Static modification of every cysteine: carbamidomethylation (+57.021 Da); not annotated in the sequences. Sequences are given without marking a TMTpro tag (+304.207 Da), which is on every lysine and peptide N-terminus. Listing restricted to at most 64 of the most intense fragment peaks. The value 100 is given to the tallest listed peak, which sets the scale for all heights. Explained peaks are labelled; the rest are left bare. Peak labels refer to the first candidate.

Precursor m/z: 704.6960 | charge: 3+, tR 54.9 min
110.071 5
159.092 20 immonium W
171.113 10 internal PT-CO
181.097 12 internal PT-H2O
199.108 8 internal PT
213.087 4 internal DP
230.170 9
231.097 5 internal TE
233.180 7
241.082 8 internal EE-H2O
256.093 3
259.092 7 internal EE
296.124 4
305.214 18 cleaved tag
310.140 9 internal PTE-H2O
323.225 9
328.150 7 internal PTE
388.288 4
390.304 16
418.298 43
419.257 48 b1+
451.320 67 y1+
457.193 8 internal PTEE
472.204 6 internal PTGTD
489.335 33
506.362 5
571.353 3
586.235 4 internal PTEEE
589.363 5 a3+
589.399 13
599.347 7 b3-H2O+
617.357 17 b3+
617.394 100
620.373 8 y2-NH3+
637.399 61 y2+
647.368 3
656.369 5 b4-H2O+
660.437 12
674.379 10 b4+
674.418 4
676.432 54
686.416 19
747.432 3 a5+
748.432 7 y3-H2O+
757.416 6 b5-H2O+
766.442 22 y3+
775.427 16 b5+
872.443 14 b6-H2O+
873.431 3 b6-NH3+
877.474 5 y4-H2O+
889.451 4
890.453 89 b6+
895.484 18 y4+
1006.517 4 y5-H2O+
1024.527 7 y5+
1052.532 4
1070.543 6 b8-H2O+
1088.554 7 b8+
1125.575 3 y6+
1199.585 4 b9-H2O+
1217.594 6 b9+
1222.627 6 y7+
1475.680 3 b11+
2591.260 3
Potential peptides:
* NPTGTDPTEEEWK	99%
Error: -0.3 ppm | Intensity explained: 62% | Backbone bonds with an ion: 11 of 12 | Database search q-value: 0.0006 | From protein: Aspartate aminotransferase, cytoplasmic (Got1, P13221) | Precursor neutral mass: 2111.066 Da | Stretches of unproven order: P2-T3

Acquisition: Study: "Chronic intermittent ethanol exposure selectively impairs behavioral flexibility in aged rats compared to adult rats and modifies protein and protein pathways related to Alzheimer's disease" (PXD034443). Sample species: Rattus norvegicus. Recorded for this sample: material: hippocampus; time: aged (70 weeks old at start); tmt mix: ethanol gavage and water gavage rats; fraction: 13. The proteins underwent trypsin digestion. Spectra from Q Exactive HF.